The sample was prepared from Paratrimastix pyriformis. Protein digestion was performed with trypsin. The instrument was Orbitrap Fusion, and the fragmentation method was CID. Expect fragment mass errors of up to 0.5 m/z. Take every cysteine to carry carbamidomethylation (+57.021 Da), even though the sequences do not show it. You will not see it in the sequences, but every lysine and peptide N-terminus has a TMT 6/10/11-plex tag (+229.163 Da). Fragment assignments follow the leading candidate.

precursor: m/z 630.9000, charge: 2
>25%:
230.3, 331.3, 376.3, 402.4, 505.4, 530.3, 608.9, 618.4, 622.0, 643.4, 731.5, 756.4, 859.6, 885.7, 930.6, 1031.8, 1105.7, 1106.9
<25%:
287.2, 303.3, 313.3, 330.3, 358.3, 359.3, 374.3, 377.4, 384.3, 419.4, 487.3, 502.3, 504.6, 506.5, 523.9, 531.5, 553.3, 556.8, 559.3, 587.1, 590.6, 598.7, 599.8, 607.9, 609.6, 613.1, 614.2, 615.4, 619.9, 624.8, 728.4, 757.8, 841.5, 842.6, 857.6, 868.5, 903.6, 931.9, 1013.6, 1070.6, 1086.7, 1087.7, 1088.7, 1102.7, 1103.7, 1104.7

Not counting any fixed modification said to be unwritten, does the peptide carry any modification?
Negative.

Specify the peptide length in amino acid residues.
7 residues.

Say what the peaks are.
376.3 [y_1] | 505.4 [y_2] | 618.4 [y_3] | 731.5 [y_4] | 859.6 [y_5] | 930.6 [y_6] | 331.3 [b_1] | 402.4 [b_2] | 530.3 [b_3] | 643.4 [b_4] | 756.4 [b_5] | 885.7 [b_6] | 358.3 [y_1-H2O] | 487.3 [y_2-H2O] | 841.5 [y_5-H2O] | 842.6 [y_5-NH3] | 384.3 [b_2-H2O] | 868.5 [b_6-NH3] | 303.3 [a_1] | 374.3 [a_2] | 502.3 [a_3] | 615.4 [a_4] | 857.6 [a_6] | 622.0 [precursor-H2O^2] | 377.4 [y_1 13C] | 506.5 [y_2 13C] | 531.5 [b_3 13C]

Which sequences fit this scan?
TAQLIEK (firm)

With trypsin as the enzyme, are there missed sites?
None present.